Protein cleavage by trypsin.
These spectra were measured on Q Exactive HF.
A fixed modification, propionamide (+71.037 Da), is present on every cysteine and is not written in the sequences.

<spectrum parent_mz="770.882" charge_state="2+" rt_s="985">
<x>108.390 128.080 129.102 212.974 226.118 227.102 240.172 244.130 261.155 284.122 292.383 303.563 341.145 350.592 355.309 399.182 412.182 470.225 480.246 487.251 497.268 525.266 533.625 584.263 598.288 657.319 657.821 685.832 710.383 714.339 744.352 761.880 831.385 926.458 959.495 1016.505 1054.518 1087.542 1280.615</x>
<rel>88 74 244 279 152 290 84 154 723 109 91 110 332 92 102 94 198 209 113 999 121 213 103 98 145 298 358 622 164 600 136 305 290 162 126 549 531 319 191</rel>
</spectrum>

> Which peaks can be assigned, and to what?
y2 +NK at 261.155 | y4 +PE at 487.251 | y6 +EQ at 744.352 | y7 +S at 831.385 | y8 2+ +K at 480.246 | y9 +G at 1016.505 | y10 +A at 1087.542 | y12 2+ +PE at 657.319 | y13 2+ +G at 685.832 | y14 2+ +G at 714.339 | b6 at 525.266 | b8 +GK at 710.383 | b10 +SE at 926.458 | b11 +Q at 1054.518 | b13 +PE at 1280.615 | y1-H2O at 129.102 | y2-NH3 at 244.130 | y4-NH3 at 470.225 | y5-NH3 at 598.288 | a6 at 497.268 | p-H2O 2+ at 761.880 | int QP at 226.118 | int PE at 227.102 | int GPE at 284.122 | int PEN at 341.145 | y12 2+ iso1 at 657.821

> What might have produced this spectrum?
LGGPEAGKSEQPENK, probability 99%